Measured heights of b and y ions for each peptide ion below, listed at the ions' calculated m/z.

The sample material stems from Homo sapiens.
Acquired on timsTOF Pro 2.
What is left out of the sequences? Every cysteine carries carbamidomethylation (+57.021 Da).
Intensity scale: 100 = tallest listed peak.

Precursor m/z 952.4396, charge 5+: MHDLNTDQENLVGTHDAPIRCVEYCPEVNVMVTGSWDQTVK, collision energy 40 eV
475.287 28 y4
511.251 42 y9^2
560.785 27 y10^2
590.314 46 y5
626.306 38 y11^2
656.285 38 b11^2
675.840 13 y12^2
776.394 35 y6
853.384 56 b15^2
863.426 31 y7
920.447 30 y8
975.458 36 y17^2
1021.495 100 y9
1084.436 17 b9
1120.563 29 y10
1129.535 29 b20^2
1209.550 47 b21^2
1485.152 19 b25^2

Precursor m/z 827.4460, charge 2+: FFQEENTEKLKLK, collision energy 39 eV
388.292 12 y3
552.245 100 b4
629.471 67 y5
859.561 91 y7
1231.689 53 y10
1266.600 52 b10

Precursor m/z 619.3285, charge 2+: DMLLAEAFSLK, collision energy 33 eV
247.075 83 b2
260.197 59 y2
347.229 64 y3
360.159 99 b3
473.243 78 b4
494.297 83 y4
565.334 65 y5
673.323 46 b6
694.377 85 y6
744.360 58 b7
765.414 100 y7
878.498 86 y8
991.582 50 y9

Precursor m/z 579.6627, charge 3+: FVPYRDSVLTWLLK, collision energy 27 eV
247.144 29 b2
373.281 42 y3
559.360 25 y4
660.408 37 y5
697.396 35 y11^2
745.922 100 y12^2
773.492 41 y6
795.456 22 y13^2
795.938 47 b13^2
865.420 14 b7
872.560 23 y7
959.592 16 y8
964.489 32 b8

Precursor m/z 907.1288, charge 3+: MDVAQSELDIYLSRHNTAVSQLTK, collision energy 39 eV
247.075 62 b2
346.143 100 b3
417.180 65 b4
545.239 59 b5
549.799 66 y10^2
627.849 36 y11^2
632.271 34 b6
727.907 49 y13^2
761.313 45 b7
809.439 49 y14^2
847.488 67 y8
865.981 43 y15^2
879.928 52 b15^2
923.495 65 y16^2
961.531 26 y9
980.037 82 y17^2
989.424 45 b9
1044.558 21 y18^2
1088.074 97 y19^2
1098.590 31 y10
1102.509 29 b10
1152.103 56 y20^2
1187.622 77 y21^2
1236.613 36 b22^2
1237.156 38 y22^2
1341.723 28 y12
1378.656 29 b12

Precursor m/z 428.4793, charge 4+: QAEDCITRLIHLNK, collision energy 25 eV
374.240 61 y3
497.811 100 y8^2
511.299 99 y4
554.353 85 y9^2
634.369 98 y10^2
691.882 79 y11^2
737.467 7 y6
756.404 79 y12^2

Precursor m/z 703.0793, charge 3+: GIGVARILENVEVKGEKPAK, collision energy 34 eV
315.203 43 y3
327.203 65 b4
428.766 79 y8^2
443.298 40 y4
455.279 62 b9^2
512.301 72 b10^2
542.822 100 y10^2
554.341 47 b6
561.835 6 b11^2
599.843 74 y11^2
626.356 63 b12^2
629.362 70 y6
664.364 57 y12^2
667.425 41 b7
757.457 83 y7
780.509 58 b8
832.970 40 b16^2
856.525 27 y8
891.018 73 y16^2
897.018 68 b17^2
909.552 57 b9
969.063 99 y18^2
981.063 56 b19^2
985.568 37 y9
1023.595 47 b10
1084.636 51 y10
1122.663 36 b11
1198.679 33 y11
1251.706 31 b12
1350.774 35 b13

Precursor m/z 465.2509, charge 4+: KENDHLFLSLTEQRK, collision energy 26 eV
303.214 46 y2
369.182 37 b6^2
372.188 4 b3
431.272 26 y3
487.215 54 b4
487.785 63 y8^2
499.259 54 b8^2
560.315 100 y4
561.319 8 y9^2
599.317 36 b10^2
624.274 25 b5
661.363 52 y5
737.358 34 b6
861.479 30 y7
974.563 30 y8
1084.542 30 b9

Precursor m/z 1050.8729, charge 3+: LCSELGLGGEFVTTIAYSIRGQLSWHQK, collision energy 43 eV
274.122 68 b2
490.197 49 b4
603.281 37 b5
660.302 44 b6
773.386 100 b7
787.415 62 y13^2
830.408 39 b8
887.429 31 b9
945.005 51 y16^2
1016.472 13 b10
1068.073 48 y18^2
1132.595 56 y19^2
1161.105 46 y20^2
1189.616 32 y21^2
1246.158 21 y22^2
1262.609 20 b12
1274.669 47 y23^2
1277.155 35 b24^2
1331.211 54 y24^2
1363.656 12 b13
1439.248 25 y26^2